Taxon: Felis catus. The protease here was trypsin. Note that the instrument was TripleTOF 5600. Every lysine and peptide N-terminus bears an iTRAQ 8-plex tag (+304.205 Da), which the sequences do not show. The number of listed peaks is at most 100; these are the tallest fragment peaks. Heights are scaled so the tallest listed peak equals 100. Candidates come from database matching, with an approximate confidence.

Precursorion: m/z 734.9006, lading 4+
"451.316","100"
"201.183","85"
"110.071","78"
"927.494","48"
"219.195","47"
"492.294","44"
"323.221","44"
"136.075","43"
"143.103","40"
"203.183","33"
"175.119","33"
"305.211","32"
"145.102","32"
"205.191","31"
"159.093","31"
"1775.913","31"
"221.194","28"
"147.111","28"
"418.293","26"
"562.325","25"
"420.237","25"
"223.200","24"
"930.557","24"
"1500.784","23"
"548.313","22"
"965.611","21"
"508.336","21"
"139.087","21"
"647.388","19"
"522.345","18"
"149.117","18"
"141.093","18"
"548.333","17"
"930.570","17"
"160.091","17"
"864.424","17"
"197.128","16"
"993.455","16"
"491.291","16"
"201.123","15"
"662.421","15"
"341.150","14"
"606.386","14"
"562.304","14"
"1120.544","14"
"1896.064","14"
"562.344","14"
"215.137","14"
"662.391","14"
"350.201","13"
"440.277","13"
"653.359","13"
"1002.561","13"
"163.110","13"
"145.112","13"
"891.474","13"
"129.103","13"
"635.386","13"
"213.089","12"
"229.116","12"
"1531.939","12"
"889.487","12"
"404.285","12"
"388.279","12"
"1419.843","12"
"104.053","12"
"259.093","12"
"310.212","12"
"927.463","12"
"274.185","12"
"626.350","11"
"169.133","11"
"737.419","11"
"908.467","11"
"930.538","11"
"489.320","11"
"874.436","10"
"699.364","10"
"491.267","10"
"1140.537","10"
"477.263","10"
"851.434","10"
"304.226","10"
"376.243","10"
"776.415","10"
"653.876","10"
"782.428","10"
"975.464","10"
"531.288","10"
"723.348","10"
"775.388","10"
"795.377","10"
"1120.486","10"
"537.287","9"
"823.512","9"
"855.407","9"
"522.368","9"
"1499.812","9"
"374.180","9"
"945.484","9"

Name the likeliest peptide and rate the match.
WAHLDIAGVMTNKDEVPYLR
P(correct): 0.99

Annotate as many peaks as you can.
y1 = 175.119, y4 = 548.313, y5 = 647.388, y6 = 776.415, y7 = 891.474, y8++ = 662.391, b1 = 491.291, b2 = 562.325, b3++ = 350.201, b5 = 927.494, b11 = 1499.812, y4-NH3 = 531.288, y7-NH3 = 874.436, y8-NH3++ = 653.876, immonium M = 104.053, immonium H = 110.071, immonium Y = 136.075, immonium W = 159.093, intact tag = 305.211

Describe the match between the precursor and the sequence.
Theoretical m/z = 734.9033, thus error = -3.6 ppm.

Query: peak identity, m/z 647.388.
m/z 647.388, ion y5, the last 5 residues (VPYLR), charge 1+.

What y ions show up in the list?
y1, y4, y5, y6, y7 and y8.